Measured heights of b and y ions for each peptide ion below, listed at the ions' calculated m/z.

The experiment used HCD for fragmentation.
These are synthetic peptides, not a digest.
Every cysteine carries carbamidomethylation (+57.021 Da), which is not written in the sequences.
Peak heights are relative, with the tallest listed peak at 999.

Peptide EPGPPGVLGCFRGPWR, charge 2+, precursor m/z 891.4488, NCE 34
175.12;160 y1
227.10;30 b2
458.25;40 y3
515.27;80 y4
652.84;30 y11(2+)
749.89;170 y13(2+)
778.40;190 y14(2+)
826.93;999 y15(2+)
978.47;30 y7
1035.49;30 y8
1148.58;30 y9
1401.72;30 y12

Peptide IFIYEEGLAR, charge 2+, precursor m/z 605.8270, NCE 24
175.12;20 y1
246.16;40 y2
261.16;999 b2
359.24;20 y3
374.24;220 b3
416.26;110 y4
419.21;30 y7(2+)
475.75;170 y8(2+)
537.31;20 b4
545.30;150 y5
549.28;80 y9(2+)
666.35;20 b5
674.35;300 y6
795.39;10 b6
837.41;809 y7
950.49;859 y8
1097.56;120 y9

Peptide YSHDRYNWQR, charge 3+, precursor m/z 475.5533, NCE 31
175.12;90 y1
251.10;50 b2
303.18;40 y2
461.74;220 y6(2+)
489.26;50 y3
519.25;410 y7(2+)
587.78;609 y8(2+)
603.30;40 y4
631.29;999 y9(2+)
766.36;40 y5

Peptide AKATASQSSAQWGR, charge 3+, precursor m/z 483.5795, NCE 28
175.12;100 y1
200.14;150 b2
209.61;30 y3(2+)
232.14;250 y2
265.65;30 b6(2+)
271.18;40 b3
273.64;100 y4(2+)
309.16;60 y5(2+)
329.68;70 b7(2+)
352.68;40 y6(2+)
372.22;70 b4
373.20;80 b8(2+)
396.19;40 y7(2+)
418.22;829 y3
443.26;180 b5
452.23;30 b10(2+)
503.74;20 y9(2+)
516.26;30 b11(2+)
530.29;150 b6
546.28;999 y4
617.32;789 y5
637.81;20 b13(2+)
658.35;230 b7
704.35;619 y6
745.38;90 b8
791.38;759 y7
832.42;70 b9
903.45;80 b10
919.44;20 y8
1031.51;50 b11

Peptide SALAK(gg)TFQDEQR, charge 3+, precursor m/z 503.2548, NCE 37
159.08;390 b2
175.12;190 y1
272.16;130 b3
303.18;380 y2
338.16;10 y5(2+)
343.20;20 b4
411.69;10 y6(2+)
432.22;390 y3
547.25;539 y4
583.28;70 y8(2+)
618.80;30 y9(2+)
675.31;440 y5
686.38;10 b6
822.37;559 y6
923.42;999 y7
1165.56;90 y8
1236.60;40 y9